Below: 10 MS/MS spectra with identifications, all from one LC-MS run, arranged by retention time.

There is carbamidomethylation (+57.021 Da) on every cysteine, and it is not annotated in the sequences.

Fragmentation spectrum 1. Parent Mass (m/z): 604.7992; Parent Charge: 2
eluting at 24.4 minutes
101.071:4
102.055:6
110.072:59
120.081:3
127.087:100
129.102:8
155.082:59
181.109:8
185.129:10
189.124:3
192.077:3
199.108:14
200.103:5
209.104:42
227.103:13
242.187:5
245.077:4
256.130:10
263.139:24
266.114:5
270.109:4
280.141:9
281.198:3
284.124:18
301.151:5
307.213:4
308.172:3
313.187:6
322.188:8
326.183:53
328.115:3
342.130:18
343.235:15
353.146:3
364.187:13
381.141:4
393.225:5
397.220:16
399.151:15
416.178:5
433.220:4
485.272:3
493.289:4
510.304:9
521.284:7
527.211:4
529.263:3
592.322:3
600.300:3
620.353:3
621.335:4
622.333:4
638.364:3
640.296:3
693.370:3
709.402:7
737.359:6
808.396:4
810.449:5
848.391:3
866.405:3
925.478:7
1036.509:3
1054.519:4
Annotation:
a2	127.087
b2	155.082
imm H	110.072
y3	326.183
int AH	209.104
b3	284.124
int PED	342.130
y4	397.220
b4	399.151
int PE-CO	199.108
int PE	227.103
int LA	185.129
a3	256.130
int AHA	280.141
y5	510.304
int AH-CO	181.109
int LAH	322.188
y7	709.402
y9	925.478
imm E	102.055
int AQL	313.187
y8	810.449
int AQ	200.103
int DTAQ	416.178
int LAHA	393.225
b3-H2O	266.114
int TAQ	301.151
b4-H2O	381.141
y10	1054.519
imm Q	101.071
int ED	245.077
y6-NH3	621.335
y2	189.124
y10-H2O	1036.509
y3-H2O	308.172
y6	638.364
Peptide candidates: {"GPEDTAQLAHAV": "99%"}
Backbone bonds with an ion: 9 of 11

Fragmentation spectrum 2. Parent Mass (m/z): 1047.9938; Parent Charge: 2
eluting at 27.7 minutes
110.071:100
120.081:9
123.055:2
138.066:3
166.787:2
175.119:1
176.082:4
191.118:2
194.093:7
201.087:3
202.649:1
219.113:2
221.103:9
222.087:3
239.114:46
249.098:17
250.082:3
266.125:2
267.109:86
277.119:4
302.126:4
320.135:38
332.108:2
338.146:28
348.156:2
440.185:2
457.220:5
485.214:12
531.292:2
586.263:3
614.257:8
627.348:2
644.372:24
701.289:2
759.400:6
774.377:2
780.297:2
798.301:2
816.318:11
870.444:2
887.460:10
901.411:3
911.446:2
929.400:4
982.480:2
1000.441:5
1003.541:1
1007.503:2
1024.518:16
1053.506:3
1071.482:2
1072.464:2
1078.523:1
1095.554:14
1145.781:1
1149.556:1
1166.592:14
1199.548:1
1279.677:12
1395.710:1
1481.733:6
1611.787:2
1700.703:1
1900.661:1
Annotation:
imm H	110.071
b2	267.109
a2	239.114
b3-H2O	320.135
b3	338.146
y5	644.372
b2-H2O	249.098
y8	1024.518
y10	1166.592
y9	1095.554
b4	485.214
y11	1279.677
b7	816.318
y7	887.460
imm F	120.081
b5	614.257
y6	759.400
y13	1481.733
a4	457.220
b9	1000.441
int FE	277.119
b8	929.400
a5	586.263
int EA	201.087
a8	901.411
int AF-CO	191.118
int AF	219.113
b7-H2O	798.301
b6	701.289
b10	1071.482
int ESD	332.108
int HQ	266.125
int EAF	348.156
y5-NH3	627.348
y9-NH3	1078.523
y10-NH3	1149.556
Peptide candidates: {"HEAFESDLAAHQDRVEQI": "99%"}
Backbone bonds with an ion: 12 of 17

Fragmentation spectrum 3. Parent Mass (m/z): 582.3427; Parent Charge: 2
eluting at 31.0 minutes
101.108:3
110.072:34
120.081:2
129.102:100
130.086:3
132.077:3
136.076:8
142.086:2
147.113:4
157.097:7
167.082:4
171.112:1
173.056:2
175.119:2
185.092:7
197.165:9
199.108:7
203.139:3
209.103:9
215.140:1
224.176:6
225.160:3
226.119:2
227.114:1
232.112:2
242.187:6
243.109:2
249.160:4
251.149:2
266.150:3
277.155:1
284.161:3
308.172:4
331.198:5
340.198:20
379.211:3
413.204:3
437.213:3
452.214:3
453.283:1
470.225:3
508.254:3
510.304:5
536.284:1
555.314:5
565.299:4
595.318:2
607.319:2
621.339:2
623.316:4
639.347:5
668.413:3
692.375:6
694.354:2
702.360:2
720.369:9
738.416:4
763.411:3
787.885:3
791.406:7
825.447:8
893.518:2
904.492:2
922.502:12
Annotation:
imm H	110.072
y3	340.198
y9	922.502
y8	825.447
b2-H2O	224.176
b2	242.187
y5	510.304
y6	639.347
y7	738.416
int GLH	308.172
int PSV-H2O	266.150
a1	101.108
int PSVE	413.204
int PSV	284.161
int PSVEG	470.225
b2-NH3	225.160
y2	203.139
int GLHA	379.211
int EGLH	437.213
y6-H2O	621.339
y9-H2O	904.492
y4	453.283
Peptide candidates: {"KLPSVEGLHAI": "99%"}
Backbone bonds with an ion: 8 of 10

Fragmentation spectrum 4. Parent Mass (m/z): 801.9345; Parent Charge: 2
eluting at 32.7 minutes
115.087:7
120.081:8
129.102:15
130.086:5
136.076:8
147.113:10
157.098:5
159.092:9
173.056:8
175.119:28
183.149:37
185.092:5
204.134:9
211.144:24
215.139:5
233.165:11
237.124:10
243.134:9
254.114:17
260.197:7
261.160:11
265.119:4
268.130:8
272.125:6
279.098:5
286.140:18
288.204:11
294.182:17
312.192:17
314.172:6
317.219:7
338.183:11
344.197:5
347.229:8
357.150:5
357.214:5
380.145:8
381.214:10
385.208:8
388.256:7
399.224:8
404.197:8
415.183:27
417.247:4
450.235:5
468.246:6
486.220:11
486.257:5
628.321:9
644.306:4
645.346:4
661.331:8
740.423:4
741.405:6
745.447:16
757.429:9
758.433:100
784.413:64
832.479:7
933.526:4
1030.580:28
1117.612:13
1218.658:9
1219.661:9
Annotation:
y10	1030.580
b3-H2O	254.114
y7	745.447
y1-H2O	129.102
y11	1117.612
y1	147.113
y12 M+1	1219.661
y12	1218.658
y3	347.229
b4	385.208
y8	832.479
y2	260.197
b5-H2O	468.246
b3	272.125
a4	357.214
b5	486.257
y1-NH3	130.086
y9	933.526
Peptide candidates: {"SSPLTSPTSPSTLSLK": "99%"}
Backbone bonds with an ion: 10 of 15

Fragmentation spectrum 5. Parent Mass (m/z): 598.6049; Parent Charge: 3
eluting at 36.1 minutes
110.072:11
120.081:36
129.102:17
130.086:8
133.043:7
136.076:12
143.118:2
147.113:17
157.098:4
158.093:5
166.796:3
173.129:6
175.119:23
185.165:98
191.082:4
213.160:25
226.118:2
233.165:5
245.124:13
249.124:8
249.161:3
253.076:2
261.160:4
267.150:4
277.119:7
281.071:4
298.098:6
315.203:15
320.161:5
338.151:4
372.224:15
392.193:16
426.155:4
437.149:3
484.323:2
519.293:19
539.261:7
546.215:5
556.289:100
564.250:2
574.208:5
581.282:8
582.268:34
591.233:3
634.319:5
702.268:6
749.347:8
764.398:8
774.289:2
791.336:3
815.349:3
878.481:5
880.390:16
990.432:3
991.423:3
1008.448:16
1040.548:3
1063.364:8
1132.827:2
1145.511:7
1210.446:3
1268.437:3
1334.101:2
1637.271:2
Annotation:
a2	185.165
imm F	120.081
b2	213.160
y5	519.293
y1	147.113
y1-H2O	129.102
y8	880.390
y9	1008.448
y4	372.224
y3	315.203
imm H	110.072
y7	749.347
y1-NH3	130.086
int FE-CO	249.124
y10	1145.511
imm C(cam)	133.043
int FE	277.119
int CH	298.098
y6	634.319
int LF-CO	233.165
int FECH	574.208
int CHQ	426.155
int LF	261.160
int FEC	437.149
y9-NH3	991.423
y9-H2O	990.432
b14-H2O²⁺	815.349
y10-H2O²⁺	564.250
int GPA	226.118
Peptide candidates: {"VLFECHQMDDFGPAK": "99%"}
Backbone bonds with an ion: 10 of 14

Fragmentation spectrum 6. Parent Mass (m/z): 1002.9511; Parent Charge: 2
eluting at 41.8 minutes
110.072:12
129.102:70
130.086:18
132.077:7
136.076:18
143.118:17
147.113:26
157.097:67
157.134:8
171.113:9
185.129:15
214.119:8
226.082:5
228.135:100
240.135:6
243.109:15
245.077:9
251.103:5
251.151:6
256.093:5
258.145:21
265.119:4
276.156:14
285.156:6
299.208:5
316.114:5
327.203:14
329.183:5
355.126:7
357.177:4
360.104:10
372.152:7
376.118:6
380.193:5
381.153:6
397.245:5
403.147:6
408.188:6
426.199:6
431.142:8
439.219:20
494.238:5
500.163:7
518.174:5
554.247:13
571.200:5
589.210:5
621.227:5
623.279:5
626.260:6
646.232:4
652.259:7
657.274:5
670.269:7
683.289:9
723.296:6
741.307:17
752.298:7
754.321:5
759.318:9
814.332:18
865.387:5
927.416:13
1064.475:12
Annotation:
b2	228.135
a1	129.102
b1	157.097
y1	147.113
y2-H2O	258.145
y3	439.219
y6	814.332
imm Y	136.076
y1-NH3	130.086
int AV-CO	143.118
int NQ	243.109
y2	276.156
b3	327.203
y4	554.247
y7	927.416
imm H	110.072
y8	1064.475
y5	683.289
int ED	245.077
int AV	171.113
int VN	214.119
int NQE	372.152
int AVN	285.156
int NEH	381.153
int HL	251.151
int MED	376.118
a3	299.208
int EHL	380.193
int NEHL	494.238
b14²⁺	865.387
Peptide candidates: {"(carb)-LAVNQENEHLMEDYEK": "99%"}
Backbone bonds with an ion: 11 of 15

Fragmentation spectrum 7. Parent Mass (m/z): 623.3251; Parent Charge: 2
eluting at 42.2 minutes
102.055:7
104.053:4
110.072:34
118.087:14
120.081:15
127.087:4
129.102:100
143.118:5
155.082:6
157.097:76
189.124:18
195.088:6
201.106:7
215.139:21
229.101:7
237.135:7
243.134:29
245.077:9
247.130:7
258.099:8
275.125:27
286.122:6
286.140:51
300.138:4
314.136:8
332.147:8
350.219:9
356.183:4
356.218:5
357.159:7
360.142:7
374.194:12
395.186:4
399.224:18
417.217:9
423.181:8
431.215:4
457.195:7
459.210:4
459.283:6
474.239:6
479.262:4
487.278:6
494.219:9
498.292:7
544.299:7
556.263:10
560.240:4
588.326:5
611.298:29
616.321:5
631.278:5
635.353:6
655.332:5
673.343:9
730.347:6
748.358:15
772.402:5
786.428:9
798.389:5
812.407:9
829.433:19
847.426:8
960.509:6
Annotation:
a1	129.102
b1	157.097
b2	286.140
imm H	110.072
y6	611.298
int EL	243.134
int HH	275.125
int EL-CO	215.139
b7	829.433
b3	399.224
y2	189.124
y7	748.358
y1	118.087
int VHH	374.194
int LVH	350.219
y4	417.217
int HGPM	423.181
int HHG	332.147
y8	847.426
int PM-CO	201.106
int PM	229.101
int GPMA	357.159
b4	498.292
int HH-CO	247.130
imm E	102.055
int VH	237.135
y9	960.509
int GP	155.082
b5	635.353
int LVHH	487.278
y5	474.239
int HG	195.088
int GPM	286.122
int GP-CO	127.087
int ELVH	479.262
int VHHG	431.215
int PMA	300.138
imm M	104.053
Peptide candidates: {"(carb)-LELVHHGPMAV": "99%"}
Backbone bonds with an ion: 9 of 10

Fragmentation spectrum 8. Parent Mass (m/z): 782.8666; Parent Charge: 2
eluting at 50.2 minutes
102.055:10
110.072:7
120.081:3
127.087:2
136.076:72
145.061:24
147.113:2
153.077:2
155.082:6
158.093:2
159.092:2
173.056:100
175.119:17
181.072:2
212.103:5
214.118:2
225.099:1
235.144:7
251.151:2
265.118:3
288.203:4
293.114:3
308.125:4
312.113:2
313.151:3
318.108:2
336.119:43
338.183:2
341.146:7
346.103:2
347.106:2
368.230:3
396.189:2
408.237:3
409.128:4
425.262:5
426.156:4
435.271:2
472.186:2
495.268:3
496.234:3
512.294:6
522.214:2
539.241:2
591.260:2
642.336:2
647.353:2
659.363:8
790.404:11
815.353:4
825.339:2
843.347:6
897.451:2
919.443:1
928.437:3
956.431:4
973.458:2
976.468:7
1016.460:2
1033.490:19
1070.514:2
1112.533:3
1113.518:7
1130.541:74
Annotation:
b1	173.056
y10	1130.541
imm Y	136.076
b2	336.119
a1	145.061
y9	1033.490
y1	175.119
y6	790.404
imm E	102.055
y5	659.363
y10-NH3	1113.518
int PGGE	341.146
imm H	110.072
y8	976.468
int PG	155.082
y4	512.294
y3	425.262
int PGG	212.103
y2	288.203
a2	308.125
imm F	120.081
y10-H2O	1112.533
y3-NH3	408.237
y4-NH3	495.268
int PGGEM	472.186
y9-NH3	1016.460
int PG-CO	127.087
y1-NH3	158.093
b2-H2O	318.108
y5-NH3	642.336
int HL	251.151
int SHL	338.183
int SH	225.099
y7	919.443
Peptide candidates: {"(carb)-EYVPGGEMFSHLR": "99%"}
Backbone bonds with an ion: 12 of 12

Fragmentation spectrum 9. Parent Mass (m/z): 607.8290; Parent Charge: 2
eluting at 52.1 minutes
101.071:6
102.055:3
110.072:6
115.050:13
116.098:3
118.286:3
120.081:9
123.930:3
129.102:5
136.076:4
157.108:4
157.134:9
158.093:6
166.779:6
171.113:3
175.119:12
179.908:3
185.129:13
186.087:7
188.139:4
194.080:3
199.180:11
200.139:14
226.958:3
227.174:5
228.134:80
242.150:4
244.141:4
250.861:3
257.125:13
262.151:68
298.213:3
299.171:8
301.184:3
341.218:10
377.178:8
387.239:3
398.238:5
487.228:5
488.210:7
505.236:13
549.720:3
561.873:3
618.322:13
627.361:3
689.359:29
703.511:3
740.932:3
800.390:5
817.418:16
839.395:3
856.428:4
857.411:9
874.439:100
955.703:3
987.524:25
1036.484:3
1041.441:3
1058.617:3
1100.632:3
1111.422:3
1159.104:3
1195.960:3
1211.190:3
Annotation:
y8	874.439
b2	228.134
y2	262.151
y6	689.359
y9	987.524
y7	817.418
a2	200.139
b1	115.050
y5	618.322
int AL	185.129
y4	505.236
int GQA	257.125
y1	175.119
int LL-CO	199.180
b3	341.218
y8-NH3	857.411
int AL-CO	157.134
y3	377.178
int LGQ	299.171
int GQ	186.087
y4-NH3	488.210
y1-NH3	158.093
imm Q	101.071
y7-NH3	800.390
b4	398.238
int LL	227.174
y4-H2O	487.228
y8-H2O	856.428
y2-H2O	244.141
int LQ	242.150
y1-H2O	157.108
int LG	171.113
Peptide candidates: {"(carb)-ALLGQALQDSR": "99%"}
Backbone bonds with an ion: 10 of 10

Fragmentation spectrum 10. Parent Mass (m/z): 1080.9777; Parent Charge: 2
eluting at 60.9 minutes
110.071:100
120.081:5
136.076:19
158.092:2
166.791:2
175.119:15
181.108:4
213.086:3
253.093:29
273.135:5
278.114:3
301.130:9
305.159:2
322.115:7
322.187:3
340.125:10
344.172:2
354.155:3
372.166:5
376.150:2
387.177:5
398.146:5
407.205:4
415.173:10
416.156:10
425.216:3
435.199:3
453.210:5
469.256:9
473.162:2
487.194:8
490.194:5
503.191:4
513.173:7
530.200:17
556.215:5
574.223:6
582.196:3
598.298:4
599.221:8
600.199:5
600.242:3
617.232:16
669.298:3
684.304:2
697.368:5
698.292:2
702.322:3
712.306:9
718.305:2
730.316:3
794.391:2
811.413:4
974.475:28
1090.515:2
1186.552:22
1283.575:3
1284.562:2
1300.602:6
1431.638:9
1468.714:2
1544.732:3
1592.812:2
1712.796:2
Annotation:
imm H	110.071
int HD	253.093
y7	974.475
y9	1186.552
imm Y	136.076
b4	530.200
b5	617.232
y1	175.119
b3	415.173
int YHD	416.156
int HDS	340.125
b6-H2O	712.306
y11	1431.638
int YH	301.130
y3	469.256
b5-H2O	599.221
int HDS-H2O	322.115
y10	1300.602
a3	387.177
int YH-CO	273.135
y5	697.368
int HDSI	453.210
int NPDY	490.194
imm F	120.081
y6	811.413
int YHDS	503.191
y4	598.298
y10-NH3	1283.575
y2	322.187
y12	1544.732
int PD	213.086
a6	702.322
b6	730.316
b2	278.114
int PDY	376.150
int PDYNVE	718.305
y6-NH3	794.391
y2-NH3	305.159
y1-NH3	158.092
Peptide candidates: {"(carb)-AYHDSIMNPDYNVEFFR": "99%"}
Backbone bonds with an ion: 14 of 16

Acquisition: Sample: Homo sapiens. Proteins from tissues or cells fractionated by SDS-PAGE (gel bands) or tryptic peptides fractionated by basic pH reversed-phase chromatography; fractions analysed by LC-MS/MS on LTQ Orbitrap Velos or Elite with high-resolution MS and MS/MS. Experimental condition: clinical group: histologically normal; time: adult; material: monocytes; extract: basic reversed-phase peptide fractionation; method: basic reversed-phase fractionation, LTQ Orbitrap Velos; fraction: 13. Peptide fragmentation: HCD.